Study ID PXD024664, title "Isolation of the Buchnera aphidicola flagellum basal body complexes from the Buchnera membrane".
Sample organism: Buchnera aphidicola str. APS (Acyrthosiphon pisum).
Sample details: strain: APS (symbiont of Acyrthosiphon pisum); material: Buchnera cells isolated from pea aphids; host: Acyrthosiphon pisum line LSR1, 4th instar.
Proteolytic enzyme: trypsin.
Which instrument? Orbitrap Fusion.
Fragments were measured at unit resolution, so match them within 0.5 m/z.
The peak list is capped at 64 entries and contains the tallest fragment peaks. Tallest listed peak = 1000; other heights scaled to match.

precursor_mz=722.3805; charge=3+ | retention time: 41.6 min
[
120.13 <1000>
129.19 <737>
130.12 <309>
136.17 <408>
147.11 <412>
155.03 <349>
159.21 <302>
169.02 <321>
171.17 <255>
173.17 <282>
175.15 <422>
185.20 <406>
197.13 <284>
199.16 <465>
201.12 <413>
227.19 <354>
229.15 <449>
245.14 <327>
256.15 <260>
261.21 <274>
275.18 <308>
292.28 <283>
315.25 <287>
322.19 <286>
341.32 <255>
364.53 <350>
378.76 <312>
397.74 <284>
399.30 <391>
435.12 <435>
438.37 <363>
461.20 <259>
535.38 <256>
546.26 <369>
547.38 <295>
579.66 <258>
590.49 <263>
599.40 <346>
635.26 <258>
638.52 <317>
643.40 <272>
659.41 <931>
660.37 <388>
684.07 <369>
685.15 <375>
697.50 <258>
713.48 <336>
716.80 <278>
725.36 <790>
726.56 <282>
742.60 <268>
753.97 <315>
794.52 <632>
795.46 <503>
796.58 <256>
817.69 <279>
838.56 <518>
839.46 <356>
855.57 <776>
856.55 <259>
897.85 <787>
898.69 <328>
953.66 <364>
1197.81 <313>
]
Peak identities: 120.13 -> immonium F, 659.41 -> b5, 725.36 -> y6, 855.57 -> b7, 129.19 -> y1-H2O, 838.56 -> y7, 147.11 -> y1, 136.17 -> immonium Y, 399.30 -> b3, 660.37 -> b5 isotope, 546.26 -> b4, 953.66 -> y8, 438.37 -> y3, 839.46 -> y7 isotope, 599.40 -> y10++, 638.52 -> y5, 753.97 -> y13++, 1197.81 -> y10, 378.76 -> b6++, 275.18 -> y2, 726.56 -> y6 isotope, 716.80 -> p-H2O+++, 590.49 -> y10-H2O++, 856.55 -> b7 isotope
Plausible peptides:
  FNHFLPVIDEDISSIYKK | 99%
Modifications: none
Chemical formula: C102H153N23O29
Theoretical neutral mass: 2164.1205 Da
Matched intensity: 44%
Bond coverage: 13 of 17
Observed mass: 2164.120 Da
Residues whose order the peaks leave open: F1-H3, D9-E10, S14-I15